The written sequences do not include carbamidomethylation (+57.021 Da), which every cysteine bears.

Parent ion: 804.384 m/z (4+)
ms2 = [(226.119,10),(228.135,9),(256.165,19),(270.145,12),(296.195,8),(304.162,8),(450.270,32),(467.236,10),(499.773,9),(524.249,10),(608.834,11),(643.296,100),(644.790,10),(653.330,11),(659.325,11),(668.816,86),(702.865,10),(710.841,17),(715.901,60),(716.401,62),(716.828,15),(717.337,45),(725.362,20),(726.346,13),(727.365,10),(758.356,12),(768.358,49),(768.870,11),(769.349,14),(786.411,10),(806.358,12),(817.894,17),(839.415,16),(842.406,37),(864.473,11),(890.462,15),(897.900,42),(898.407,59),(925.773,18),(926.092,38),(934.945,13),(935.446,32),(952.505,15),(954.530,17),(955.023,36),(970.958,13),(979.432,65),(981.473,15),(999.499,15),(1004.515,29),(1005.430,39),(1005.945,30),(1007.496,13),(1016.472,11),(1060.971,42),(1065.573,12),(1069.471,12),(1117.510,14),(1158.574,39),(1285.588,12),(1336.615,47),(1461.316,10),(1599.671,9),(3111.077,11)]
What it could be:
  ALAPSPPAEFIYYCVDEDELQPYTNRR 0.90
Calculated monoisotopic mass: 3213.5077 Da | Matched intensity: 23% | Bonds covered: 10 of 26 | Measured neutral mass: 3213.507 Da
Peaks accounted for:
710.841  y11^2
768.358  y12^2
817.894  y13^2
897.900  y14^2
979.432  y15^2
1060.971  y16^2
1117.510  y17^2
925.773  y22^3
758.356  y25^4
256.165  b3
898.407  y14^2 M+1

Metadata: Species: Homo sapiens. The sample: strain: U2OS; treatment: hydroxyurea; time: 24 h; extract: His10-SUMO-2 conjugate purification (denaturing). For digestion, trypsin was used. Fragmentation mode: HCD.